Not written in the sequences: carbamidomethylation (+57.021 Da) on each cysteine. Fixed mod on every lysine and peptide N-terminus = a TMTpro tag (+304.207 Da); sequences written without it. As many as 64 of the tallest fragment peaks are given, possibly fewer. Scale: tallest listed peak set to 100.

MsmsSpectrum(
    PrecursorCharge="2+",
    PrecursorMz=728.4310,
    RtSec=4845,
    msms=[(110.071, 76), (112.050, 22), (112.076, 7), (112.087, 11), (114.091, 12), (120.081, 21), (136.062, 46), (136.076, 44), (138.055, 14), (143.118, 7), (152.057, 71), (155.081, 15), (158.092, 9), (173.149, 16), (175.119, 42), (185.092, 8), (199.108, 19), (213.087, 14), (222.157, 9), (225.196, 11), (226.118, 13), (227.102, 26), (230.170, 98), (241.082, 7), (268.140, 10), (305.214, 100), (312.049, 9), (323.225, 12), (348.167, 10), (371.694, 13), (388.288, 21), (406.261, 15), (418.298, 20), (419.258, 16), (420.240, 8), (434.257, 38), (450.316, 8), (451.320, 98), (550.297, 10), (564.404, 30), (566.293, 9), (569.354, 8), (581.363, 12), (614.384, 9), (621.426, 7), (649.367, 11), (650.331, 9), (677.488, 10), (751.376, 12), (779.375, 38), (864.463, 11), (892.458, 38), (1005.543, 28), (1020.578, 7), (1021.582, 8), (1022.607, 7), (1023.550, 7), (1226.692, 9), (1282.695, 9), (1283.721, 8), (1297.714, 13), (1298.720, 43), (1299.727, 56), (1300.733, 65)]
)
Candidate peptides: {"ESEELLK": "80%", "ESEEILK": "15%"}
Fragment ions, taking the likeliest candidate: 305.214 cleaved tag; 406.261 a_1; 434.257 b_1; 451.320 y_1; 564.404 y_2; 650.331 b_3; 677.488 y_3; 751.376 a_4; 779.375 b_4; 864.463 a_5; 892.458 b_5; 1005.543 b_6; 1022.607 y_6

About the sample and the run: The sample was prepared from Homo sapiens. The study asks how a gain-of-function mutation in the ubiquitin ligase adaptor KLHL24 causes heart failure. It compares patient-derived induced pluripotent stem cell cardiomyocytes carrying the mutation with gene-repaired isogenic controls by TMT proteomics, and patient left ventricle tissue with control tissue by label-free proteomics. Protease used: trypsin. Acquired on Orbitrap Exploris 480 with HCD.